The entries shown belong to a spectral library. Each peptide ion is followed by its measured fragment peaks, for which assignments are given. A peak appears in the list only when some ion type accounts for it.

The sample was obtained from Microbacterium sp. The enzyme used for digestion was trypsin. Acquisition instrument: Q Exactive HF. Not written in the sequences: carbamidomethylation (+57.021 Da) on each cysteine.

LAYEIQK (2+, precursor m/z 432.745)
(84.0815, 2) "imm(K-NH3)"
(86.0969, 100) "imm(L/I)"
(129.1018, 8) "y1-H2O"
(130.0856, 1) "y1-NH3"
(136.0755, 18) "imm(Y)"
(147.1131, 8) "y1"
(157.1335, 45) "a2"
(185.1283, 19) "b2"
(207.1133, 5) "int. AY-CO"
(235.1072, 4) "int. AY"
(242.1489, 6) "int. IQ"
(257.1598, 10) "y2-H2O"
(258.1446, 13) "y2-NH3"
(265.1176, 2) "int. YE-CO"
(275.1714, 12) "y2"
(293.1129, 16) "int. YE"
(364.1490, 8) "int. AYE"
(388.2551, 17) "y3"
(406.1944, 4) "int. YEI"
(477.2310, 2) "b4"
(499.2901, 2) "y4-H2O"
(517.2981, 6) "y4"
(680.3607, 18) "y5"
(751.3958, 10) "y6"
Confidence: very high, 99%